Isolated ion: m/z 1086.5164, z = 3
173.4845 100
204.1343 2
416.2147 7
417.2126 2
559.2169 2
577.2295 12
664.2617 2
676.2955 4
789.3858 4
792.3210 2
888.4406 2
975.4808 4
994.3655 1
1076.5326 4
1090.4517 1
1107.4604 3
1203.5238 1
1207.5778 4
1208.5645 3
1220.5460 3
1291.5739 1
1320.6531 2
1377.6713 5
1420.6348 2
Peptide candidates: {"NYDGDVQSDILAQGFGSLGLMTSVLVC[+58.0055]PDGK": 0.99}
Modifications: carboxymethylation on C27; Molecular formula: C140H221N35O50S2; Calculated mass: 3256.5268 Da; Error: +0.2 ppm; Share of listed intensity explained: 38%; Backbone bonds with an ion: 17 of 30; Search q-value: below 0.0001; Observed mass: 3256.527 Da; Order not fixed by the main ion series: N1-V6, S8-D9, Q13-L18, P28-D29, G30-K31
What each peak is: [(204.1343, "y(2)"), (416.2147, "y(4)"), (559.2169, "y(5)-H2O"), (577.2295, "y(5)"), (664.2617, "b(6)"), (676.2955, "y(6)"), (789.3858, "y(7)"), (792.3210, "b(7)"), (888.4406, "y(8)"), (975.4808, "y(9)"), (994.3655, "b(9)"), (1076.5326, "y(10)"), (1090.4517, "b(10)-NH3"), (1107.4604, "b(10)"), (1203.5238, "b(11)-NH3"), (1207.5778, "y(11)"), (1220.5460, "b(11)"), (1291.5739, "b(12)"), (1320.6531, "y(12)"), (1377.6713, "y(13)")]

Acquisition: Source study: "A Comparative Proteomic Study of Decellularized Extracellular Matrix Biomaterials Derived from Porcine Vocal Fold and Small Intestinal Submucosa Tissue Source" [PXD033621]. Organism(s): Sus scrofa. Sample conditions: material: vocal fold; treatment: native (not decellularized). Enzyme: trypsin. Run on Orbitrap Fusion.